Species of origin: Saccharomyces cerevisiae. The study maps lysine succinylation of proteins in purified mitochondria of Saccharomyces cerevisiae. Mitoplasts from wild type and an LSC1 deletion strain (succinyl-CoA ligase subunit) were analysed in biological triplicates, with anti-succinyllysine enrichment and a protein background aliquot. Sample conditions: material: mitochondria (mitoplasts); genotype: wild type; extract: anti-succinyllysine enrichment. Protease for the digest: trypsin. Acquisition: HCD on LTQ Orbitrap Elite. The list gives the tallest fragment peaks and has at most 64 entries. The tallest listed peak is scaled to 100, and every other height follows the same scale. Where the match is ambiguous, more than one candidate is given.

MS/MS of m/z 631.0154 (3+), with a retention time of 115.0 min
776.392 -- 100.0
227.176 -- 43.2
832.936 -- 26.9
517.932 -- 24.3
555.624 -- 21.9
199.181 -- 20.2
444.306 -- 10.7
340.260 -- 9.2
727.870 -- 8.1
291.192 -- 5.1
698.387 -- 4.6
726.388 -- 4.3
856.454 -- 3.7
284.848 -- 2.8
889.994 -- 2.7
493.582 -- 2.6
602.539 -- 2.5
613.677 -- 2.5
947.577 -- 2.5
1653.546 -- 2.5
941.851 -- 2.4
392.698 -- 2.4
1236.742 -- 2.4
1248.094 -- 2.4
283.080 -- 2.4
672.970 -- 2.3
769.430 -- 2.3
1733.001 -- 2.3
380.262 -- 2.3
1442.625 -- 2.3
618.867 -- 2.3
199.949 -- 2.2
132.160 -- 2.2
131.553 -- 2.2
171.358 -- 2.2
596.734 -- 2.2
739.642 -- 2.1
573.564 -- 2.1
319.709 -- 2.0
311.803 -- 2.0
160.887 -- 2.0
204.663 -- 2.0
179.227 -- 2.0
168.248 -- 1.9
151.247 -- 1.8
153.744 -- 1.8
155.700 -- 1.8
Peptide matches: {"LILPGELAK[+100.0160]HAVSEGTR": "60%"}
Observed mass: 1890.024 Da
Peak assignments:
776.392 -- 100.0 <y14(2+)>
227.176 -- 43.2 <b2>
832.936 -- 26.9 <y15(2+)>
517.932 -- 24.3 <y14(3+)>
555.624 -- 21.9 <y15(3+)>
199.181 -- 20.2 <a2>
444.306 -- 10.7 <unknown>
340.260 -- 9.2 <b3>
727.870 -- 8.1 <y13(2+)>
291.192 -- 5.1 <unknown>
698.387 -- 4.6 <unknown>
726.388 -- 4.3 <unknown>
856.454 -- 3.7 <unknown>
284.848 -- 2.8 <unknown>
889.994 -- 2.7 <unknown>
493.582 -- 2.6 <unknown>
602.539 -- 2.5 <unknown>
613.677 -- 2.5 <unknown>
947.577 -- 2.5 <unknown>
1653.546 -- 2.5 <unknown>
941.851 -- 2.4 <unknown>
392.698 -- 2.4 <unknown>
1236.742 -- 2.4 <unknown>
1248.094 -- 2.4 <unknown>
283.080 -- 2.4 <unknown>
672.970 -- 2.3 <unknown>
769.430 -- 2.3 <unknown>
1733.001 -- 2.3 <unknown>
380.262 -- 2.3 <unknown>
1442.625 -- 2.3 <unknown>
618.867 -- 2.3 <unknown>
199.949 -- 2.2 <unknown>
132.160 -- 2.2 <unknown>
131.553 -- 2.2 <unknown>
171.358 -- 2.2 <unknown>
596.734 -- 2.2 <unknown>
739.642 -- 2.1 <unknown>
573.564 -- 2.1 <unknown>
319.709 -- 2.0 <unknown>
311.803 -- 2.0 <unknown>
160.887 -- 2.0 <unknown>
204.663 -- 2.0 <unknown>
179.227 -- 2.0 <unknown>
168.248 -- 1.9 <unknown>
151.247 -- 1.8 <unknown>
153.744 -- 1.8 <unknown>
155.700 -- 1.8 <unknown>